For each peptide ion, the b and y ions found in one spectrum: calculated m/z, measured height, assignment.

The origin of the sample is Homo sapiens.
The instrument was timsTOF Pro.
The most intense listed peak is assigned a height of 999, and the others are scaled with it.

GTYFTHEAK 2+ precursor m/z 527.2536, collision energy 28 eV
  peak 347.193 I=322 (y3)
  peak 469.208 I=553 (b4)
  peak 484.251 I=487 (y4)
  peak 585.299 I=966 (y5)
  peak 707.315 I=520 (b6)
  peak 732.367 I=784 (y6)
  peak 836.357 I=999 (b7)
  peak 895.431 I=512 (y7)
  peak 907.394 I=446 (b8)

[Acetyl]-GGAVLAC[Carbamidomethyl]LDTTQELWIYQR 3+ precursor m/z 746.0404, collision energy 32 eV
  peak 439.748 I=435 (y6++)
  peak 579.325 I=886 (y4)
  peak 671.318 I=999 (b7)
  peak 726.859 I=620 (y11++)
  peak 765.404 I=805 (y5)
  peak 878.488 I=805 (y6)

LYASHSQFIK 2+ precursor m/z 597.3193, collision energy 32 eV
  peak 277.155 I=999 (b2)
  peak 348.192 I=306 (b3)
  peak 535.324 I=613 (y4)
  peak 572.283 I=466 (b5)
  peak 622.356 I=368 (y5)
  peak 759.415 I=454 (y6)
  peak 787.373 I=552 (b7)
  peak 846.447 I=779 (y7)
  peak 917.484 I=999 (y8)
  peak 934.442 I=257 (b8)
  peak 1047.526 I=435 (b9)
  peak 1080.547 I=349 (y9)

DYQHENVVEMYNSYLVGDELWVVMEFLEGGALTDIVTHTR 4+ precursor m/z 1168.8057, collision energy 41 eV
  peak 407.156 I=526 (b3)
  peak 493.222 I=939 (b8++)
  peak 557.744 I=743 (b9++)
  peak 623.264 I=631 (b10++)
  peak 704.796 I=263 (b11++)
  peak 726.426 I=390 (y6)
  peak 761.817 I=473 (b12++)
  peak 787.301 I=691 (b6)
  peak 805.333 I=999 (b13++)
  peak 815.433 I=743 (y15++)
  peak 886.369 I=841 (b7)
  peak 886.865 I=511 (b14++)
  peak 943.407 I=864 (b15++)
  peak 945.475 I=751 (y17++)
  peak 985.437 I=158 (b8)
  peak 992.941 I=721 (b16++)
  peak 995.009 I=676 (y18++)
  peak 1021.452 I=473 (b17++)
  peak 1044.543 I=270 (y19++)
  peak 1114.480 I=533 (b9)
  peak 1137.583 I=841 (y20++)
  peak 1183.643 I=413 (y11)
  peak 1245.521 I=338 (b10)
  peak 1316.160 I=571 (y23++)
  peak 1344.671 I=751 (y24++)
  peak 1394.205 I=586 (y25++)
  peak 1408.584 I=676 (b11)
  peak 1522.627 I=571 (b12)

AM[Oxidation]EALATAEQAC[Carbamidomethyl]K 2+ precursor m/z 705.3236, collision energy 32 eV
  peak 219.080 I=184 (b2)
  peak 307.143 I=388 (y2)
  peak 348.122 I=401 (b3)
  peak 378.181 I=163 (y3)
  peak 419.159 I=585 (b4)
  peak 506.239 I=251 (y4)
  peak 532.244 I=345 (b5)
  peak 603.281 I=186 (b6)
  peak 635.282 I=225 (y5)
  peak 704.328 I=271 (b7)
  peak 706.319 I=368 (y6)
  peak 775.365 I=130 (b8)
  peak 807.367 I=186 (y7)
  peak 878.404 I=999 (y8)
  peak 904.408 I=130 (b9)
  peak 991.488 I=477 (y9)
  peak 1062.525 I=282 (y10)
  peak 1191.567 I=50 (y11)
  peak 1263.534 I=69 (b12)

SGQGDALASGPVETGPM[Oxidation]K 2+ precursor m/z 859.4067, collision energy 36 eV
  peak 448.222 I=795 (y4)
  peak 516.205 I=126 (b6)
  peak 549.270 I=716 (y5)
  peak 629.289 I=865 (b7)
  peak 678.313 I=566 (y6)
  peak 700.326 I=496 (b8)
  peak 787.358 I=527 (b9)
  peak 931.455 I=346 (y9)
  peak 1018.487 I=543 (y10)
  peak 1089.525 I=582 (y11)
  peak 1202.609 I=889 (y12)
  peak 1273.646 I=503 (y13)
  peak 1327.612 I=999 (b15)

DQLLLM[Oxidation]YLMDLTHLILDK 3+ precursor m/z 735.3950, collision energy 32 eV
  peak 244.093 I=807 (b2)
  peak 357.177 I=453 (b3)
  peak 375.224 I=516 (y3)
  peak 420.253 I=248 (y7++)
  peak 470.261 I=384 (b4)
  peak 488.308 I=172 (y4)
  peak 601.392 I=450 (y5)
  peak 656.371 I=357 (y11++)
  peak 737.902 I=423 (y12++)
  peak 811.420 I=999 (y13++)
  peak 867.962 I=291 (y14++)
  peak 893.444 I=294 (b7)
  peak 924.504 I=149 (y15++)
  peak 981.046 I=284 (y16++)

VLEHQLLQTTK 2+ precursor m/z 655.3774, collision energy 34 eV
  peak 248.160 I=474 (y2)
  peak 349.208 I=548 (y3)
  peak 477.267 I=599 (y4)
  peak 479.261 I=280 (b4)
  peak 590.351 I=525 (y5)
  peak 607.320 I=502 (b5)
  peak 703.435 I=999 (y6)
  peak 720.404 I=794 (b6)
  peak 831.493 I=514 (y7)
  peak 833.488 I=668 (b7)
  peak 961.547 I=411 (b8)
  peak 968.552 I=519 (y8)
  peak 1097.595 I=325 (y9)